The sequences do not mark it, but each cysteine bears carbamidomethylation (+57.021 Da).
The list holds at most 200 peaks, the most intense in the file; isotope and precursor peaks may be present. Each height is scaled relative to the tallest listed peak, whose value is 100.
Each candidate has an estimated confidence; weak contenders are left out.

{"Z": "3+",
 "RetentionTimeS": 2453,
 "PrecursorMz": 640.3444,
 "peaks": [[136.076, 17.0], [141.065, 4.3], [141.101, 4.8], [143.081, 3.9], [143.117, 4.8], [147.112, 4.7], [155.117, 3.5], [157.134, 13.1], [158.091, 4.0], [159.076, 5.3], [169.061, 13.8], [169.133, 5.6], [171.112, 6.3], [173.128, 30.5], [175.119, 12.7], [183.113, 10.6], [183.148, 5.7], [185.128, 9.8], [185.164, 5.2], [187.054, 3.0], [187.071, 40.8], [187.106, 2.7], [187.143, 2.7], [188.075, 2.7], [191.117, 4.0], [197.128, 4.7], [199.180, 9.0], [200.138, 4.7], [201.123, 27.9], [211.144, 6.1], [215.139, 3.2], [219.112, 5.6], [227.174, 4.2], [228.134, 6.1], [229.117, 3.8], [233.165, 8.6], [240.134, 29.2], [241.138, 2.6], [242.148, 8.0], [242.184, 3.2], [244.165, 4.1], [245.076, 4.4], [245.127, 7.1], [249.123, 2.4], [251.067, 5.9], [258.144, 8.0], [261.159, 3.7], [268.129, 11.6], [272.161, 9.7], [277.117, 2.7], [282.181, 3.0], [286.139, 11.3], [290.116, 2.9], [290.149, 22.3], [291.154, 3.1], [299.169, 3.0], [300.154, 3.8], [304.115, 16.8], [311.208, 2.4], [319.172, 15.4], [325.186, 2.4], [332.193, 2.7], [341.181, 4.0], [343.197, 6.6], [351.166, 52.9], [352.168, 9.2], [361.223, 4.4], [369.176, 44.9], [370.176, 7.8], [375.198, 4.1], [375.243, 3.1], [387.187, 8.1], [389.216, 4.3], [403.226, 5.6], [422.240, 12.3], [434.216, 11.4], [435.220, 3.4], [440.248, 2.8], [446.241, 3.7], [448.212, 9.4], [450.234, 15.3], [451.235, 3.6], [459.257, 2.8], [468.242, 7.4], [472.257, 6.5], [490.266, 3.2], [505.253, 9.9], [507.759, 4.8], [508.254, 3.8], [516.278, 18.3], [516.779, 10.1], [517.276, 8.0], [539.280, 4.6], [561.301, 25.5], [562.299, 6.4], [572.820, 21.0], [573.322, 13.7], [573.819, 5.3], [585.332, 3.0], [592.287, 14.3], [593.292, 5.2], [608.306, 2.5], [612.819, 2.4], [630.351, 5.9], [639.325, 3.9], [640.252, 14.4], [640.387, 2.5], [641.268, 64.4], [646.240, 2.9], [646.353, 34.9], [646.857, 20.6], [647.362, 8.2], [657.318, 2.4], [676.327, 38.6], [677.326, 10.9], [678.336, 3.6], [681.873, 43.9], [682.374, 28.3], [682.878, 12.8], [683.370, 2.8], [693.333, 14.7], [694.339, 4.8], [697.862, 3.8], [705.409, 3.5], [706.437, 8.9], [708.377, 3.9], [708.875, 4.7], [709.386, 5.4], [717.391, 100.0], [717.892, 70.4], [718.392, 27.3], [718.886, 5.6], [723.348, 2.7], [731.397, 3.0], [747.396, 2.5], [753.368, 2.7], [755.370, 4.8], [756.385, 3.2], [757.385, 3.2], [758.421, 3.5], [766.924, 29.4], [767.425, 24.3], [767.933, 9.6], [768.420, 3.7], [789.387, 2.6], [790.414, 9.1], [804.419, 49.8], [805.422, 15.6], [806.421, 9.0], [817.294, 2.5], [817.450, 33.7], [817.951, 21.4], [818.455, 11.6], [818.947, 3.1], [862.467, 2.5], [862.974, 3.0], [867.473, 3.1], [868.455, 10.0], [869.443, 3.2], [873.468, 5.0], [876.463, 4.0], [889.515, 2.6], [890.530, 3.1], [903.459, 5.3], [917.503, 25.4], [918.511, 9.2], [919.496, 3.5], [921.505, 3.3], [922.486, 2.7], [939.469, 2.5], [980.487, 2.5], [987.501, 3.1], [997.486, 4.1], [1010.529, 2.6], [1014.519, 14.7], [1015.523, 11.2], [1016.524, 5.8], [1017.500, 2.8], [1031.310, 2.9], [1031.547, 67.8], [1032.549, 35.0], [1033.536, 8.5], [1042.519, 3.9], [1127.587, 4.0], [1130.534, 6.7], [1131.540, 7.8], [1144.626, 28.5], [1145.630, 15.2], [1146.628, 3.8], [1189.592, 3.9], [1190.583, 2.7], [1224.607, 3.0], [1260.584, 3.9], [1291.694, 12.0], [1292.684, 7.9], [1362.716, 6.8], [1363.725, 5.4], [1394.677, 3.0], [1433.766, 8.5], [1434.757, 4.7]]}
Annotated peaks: y13(2+) at 717.391; y13(2+)+i at 717.892; y9 at 1031.547; y7 at 804.419; b4-H2O at 369.176; y12(2+) at 681.873; b2 at 187.071; y6 at 676.327; y9+i at 1032.549; y11(2+) at 646.353; y15(2+) at 817.450; VT-CO internal at 173.128; y14(2+) at 766.924; y10 at 1144.626; y12(2+)+i at 682.374; VT internal at 201.123; y13(2+)+2i at 718.392; y5 at 561.301; y8 at 917.503; y14(2+)+i at 767.425; AAF internal at 290.149; y15(2+)+i at 817.951; y10(2+) at 572.820; y11(2+)+i at 646.857; y9(2+) at 516.278; y7+i at 805.422; y3 at 319.172; y10+i at 1145.630; y9-NH3 at 1014.519; b2-H2O at 169.061; y10(2+)+i at 573.322; y12(2+)+2i at 682.878; y1 at 175.119; y11 at 1291.694; y15(2+)+2i at 818.455; b3-H2O at 268.129; b3 at 286.139; y9-NH3+i at 1015.523; y6+i at 677.326; VT-H2O internal at 183.113; y9(2+)+i at 516.779; TVA internal at 272.161; y14(2+)+2i at 767.933; y4 at 448.212; y8+i at 918.511; y7+2i at 806.421; FI-CO internal at 233.165; y13 at 1433.766; y11(2+)+2i at 647.362; b4 at 387.187; a3 at 258.144; VAA internal at 242.148; b4-H2O+i at 370.176; b5-H2O at 468.242; y2-NH3 at 245.127; TVAA internal at 343.197; y5+i at 562.299; VA internal at 171.112; IN internal at 228.134; y9-NH3+2i at 1016.524; AF internal at 219.112; y10(2+)+2i at 573.819; a2 at 159.076; VA-CO internal at 143.117; y9-NH3(2+) at 507.759; y13-NH3(2+) at 708.875; IN-CO internal at 200.138; b6-H2O at 539.280; VAAF internal at 389.216; AF-CO internal at 191.117; y1-NH3 at 158.091; y13-H2O(2+) at 708.377; AA internal at 143.081; DI internal at 229.117; y10+2i at 1146.628; IEG internal at 300.154; FI internal at 261.159; AFIN internal at 446.241; LK internal at 242.184; AAF internal+i at 291.154; y8(2+) at 459.257; b2+i at 188.075
First choice: EGVTVAAFINLKDIEGSR, firm
PTMs: none; Molecular formula: C84H139N23O28; Precursor mass error: -2.4 ppm; Bonds covered: 15 of 17; Measured neutral mass: 1918.011 Da; Order taken from the database: E1-G2, G16-S17

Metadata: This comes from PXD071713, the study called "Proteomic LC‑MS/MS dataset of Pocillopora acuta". The biological material was derived from Pocillopora acuta. Pools of 10 larvae extracted with TFA and neutralised with Tris, reduced (TCEP), alkylated (chloroacetamide), trypsin-digested and C18-desalted. NanoLC on CSH C18 with a 45 min gradient, Q Exactive HF, positive ESI, Top20 DDA. Experimental condition: material: whole larvae (pool of 10); time: planula larva. Digest: trypsin. Instrument: Q Exactive HF (fragmentation by HCD).